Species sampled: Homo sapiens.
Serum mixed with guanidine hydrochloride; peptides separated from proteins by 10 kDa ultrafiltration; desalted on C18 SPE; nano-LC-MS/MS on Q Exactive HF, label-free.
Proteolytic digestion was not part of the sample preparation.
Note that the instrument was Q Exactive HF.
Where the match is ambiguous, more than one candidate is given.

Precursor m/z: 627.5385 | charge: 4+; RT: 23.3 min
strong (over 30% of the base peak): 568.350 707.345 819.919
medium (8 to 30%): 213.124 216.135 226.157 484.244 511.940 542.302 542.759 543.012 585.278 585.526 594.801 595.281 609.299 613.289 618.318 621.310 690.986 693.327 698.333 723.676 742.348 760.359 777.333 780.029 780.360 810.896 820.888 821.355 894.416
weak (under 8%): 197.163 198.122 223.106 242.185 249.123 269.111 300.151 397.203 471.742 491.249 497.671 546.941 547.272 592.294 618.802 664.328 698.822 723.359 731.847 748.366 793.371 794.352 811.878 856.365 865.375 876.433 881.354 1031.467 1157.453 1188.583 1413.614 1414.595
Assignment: SKQFTSSTSYNRGDSTFESKSY
How sure: secure, 99%
Mods: none
Formula: C107H159N29O41
Explained intensity: 25%
Backbone bonds with an ion: 11 of 21
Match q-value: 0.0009
Protein's organism: Homo sapiens
Assigned peaks:
| m/z | ion |
|---|---|
| 216.14 | b(2) |
| 820.89 | y(14)++ |
| 780.36 | b(14)++ |
| 484.24 | y(4) |
| 613.29 | y(5) |
| 760.36 | y(6) |
| 595.28 | y(5)-H2O |
| 777.33 | y(13)++ |
| 742.35 | y(6)-H2O |
| 397.20 | y(3) |
| 491.25 | b(4) |
| 198.12 | b(2)-H2O |
| 269.11 | y(2) |
| 865.38 | b(16)-H2O++ |
| 592.29 | b(5) |
| 748.37 | b(7)-H2O |
| 811.88 | y(14)-H2O++ |